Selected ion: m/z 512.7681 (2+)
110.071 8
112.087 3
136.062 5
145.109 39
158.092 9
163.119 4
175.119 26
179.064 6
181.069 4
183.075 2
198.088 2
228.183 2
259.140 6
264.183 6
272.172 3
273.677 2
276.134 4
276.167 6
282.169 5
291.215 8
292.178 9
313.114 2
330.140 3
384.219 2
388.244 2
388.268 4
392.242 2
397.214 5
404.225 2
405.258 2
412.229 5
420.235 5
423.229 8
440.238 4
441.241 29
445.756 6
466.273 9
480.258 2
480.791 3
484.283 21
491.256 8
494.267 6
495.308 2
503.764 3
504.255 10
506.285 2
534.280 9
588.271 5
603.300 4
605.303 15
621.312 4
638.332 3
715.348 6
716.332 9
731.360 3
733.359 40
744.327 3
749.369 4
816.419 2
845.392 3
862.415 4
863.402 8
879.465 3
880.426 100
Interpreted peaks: [(175.12, "y1+"), (491.26, "y5+"), (605.30, "y6+"), (733.36, "y7+"), (292.18, "b1+"), (420.24, "b2+"), (534.28, "b3+"), (158.09, "y1-NH3+"), (588.27, "y6-NH3+"), (715.35, "y7-H2O+"), (716.33, "y7-NH3+"), (264.18, "a1+"), (392.24, "a2+"), (506.29, "a3+"), (503.76, "prec-H2O++"), (504.26, "prec-NH3++"), (112.09, "immonium R-NH3"), (145.11, "tag ion")]
Ranking:
#1 [iTRAQ4plex]-FQNASASR: medium
#2 [iTRAQ4plex]-FQNSAASR: very low
Neutral mass: 1023.522 Da

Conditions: Biological source: Mus musculus. Sample conditions: material: sperm; itraq mix: Cmtm4 knockout and wild type. Digestion of the proteins employed trypsin. Instrument used: Q Exactive.